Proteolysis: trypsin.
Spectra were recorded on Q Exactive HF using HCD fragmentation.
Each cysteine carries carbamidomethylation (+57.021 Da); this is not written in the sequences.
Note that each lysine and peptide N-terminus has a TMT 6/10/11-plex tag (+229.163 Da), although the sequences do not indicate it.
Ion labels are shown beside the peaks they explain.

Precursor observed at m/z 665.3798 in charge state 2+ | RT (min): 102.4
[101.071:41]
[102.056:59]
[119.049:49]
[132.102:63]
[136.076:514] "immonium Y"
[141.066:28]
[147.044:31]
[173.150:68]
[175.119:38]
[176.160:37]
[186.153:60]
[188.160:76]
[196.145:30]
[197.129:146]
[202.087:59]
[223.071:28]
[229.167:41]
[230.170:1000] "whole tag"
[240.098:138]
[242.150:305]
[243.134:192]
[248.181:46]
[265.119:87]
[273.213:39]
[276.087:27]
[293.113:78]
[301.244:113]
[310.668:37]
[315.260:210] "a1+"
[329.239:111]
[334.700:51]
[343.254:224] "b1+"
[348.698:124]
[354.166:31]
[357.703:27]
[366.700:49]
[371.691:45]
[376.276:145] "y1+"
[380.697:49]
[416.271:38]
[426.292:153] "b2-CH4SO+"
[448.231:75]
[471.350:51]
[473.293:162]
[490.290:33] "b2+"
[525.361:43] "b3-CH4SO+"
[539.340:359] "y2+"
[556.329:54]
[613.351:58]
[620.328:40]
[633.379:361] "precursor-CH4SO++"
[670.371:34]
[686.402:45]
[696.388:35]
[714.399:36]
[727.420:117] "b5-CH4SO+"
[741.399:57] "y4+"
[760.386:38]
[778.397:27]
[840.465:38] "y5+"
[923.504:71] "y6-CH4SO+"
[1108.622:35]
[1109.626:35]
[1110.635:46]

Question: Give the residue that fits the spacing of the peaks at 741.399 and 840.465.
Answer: A gap of 99.066 fits valine (V), residue mass 99.068.

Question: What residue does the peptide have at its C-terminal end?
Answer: Lysine, written K.

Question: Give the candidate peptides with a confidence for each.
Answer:
1) LM(+15.99)VSDYK 98%

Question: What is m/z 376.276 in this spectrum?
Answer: mz=376.276; ion=y1+; description=the last residue (K), charge 1+

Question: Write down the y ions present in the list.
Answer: y1, y2, y4 and y5.

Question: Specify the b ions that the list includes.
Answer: b1 and b2.